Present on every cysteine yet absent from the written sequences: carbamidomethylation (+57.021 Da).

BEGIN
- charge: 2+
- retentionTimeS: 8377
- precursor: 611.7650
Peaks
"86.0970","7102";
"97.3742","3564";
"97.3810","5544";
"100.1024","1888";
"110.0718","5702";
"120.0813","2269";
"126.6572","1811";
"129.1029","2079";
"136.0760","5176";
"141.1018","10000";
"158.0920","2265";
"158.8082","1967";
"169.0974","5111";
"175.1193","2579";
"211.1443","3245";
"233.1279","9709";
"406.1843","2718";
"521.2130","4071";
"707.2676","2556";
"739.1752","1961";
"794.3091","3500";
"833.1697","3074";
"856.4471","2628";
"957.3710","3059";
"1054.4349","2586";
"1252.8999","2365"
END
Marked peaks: 136.0760 (imm(Y)), 141.1018 (a2), 158.0920 (y1-NH3), 169.0974 (b2), 175.1193 (y1), 406.1843 (y3), 521.2130 (y4), 707.2676 (y6), 794.3091 (y7), 957.3710 (y8), 1054.4349 (y9)
First choice: PAPYSADDCAR [very strong, 99%]
PTMs: only the fixed ones | Elemental formula: C50H75N15O19S | Share of listed intensity explained: 44% | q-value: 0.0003 | Precursor neutral mass: 1221.515 Da

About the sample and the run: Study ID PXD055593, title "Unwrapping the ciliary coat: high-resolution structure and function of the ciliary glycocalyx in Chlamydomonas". The sample material stems from Chlamydomonas reinhardtii. The peptides come from proteins digested with trypsin. Recorded with HCD fragmentation (instrument: Q Exactive HF).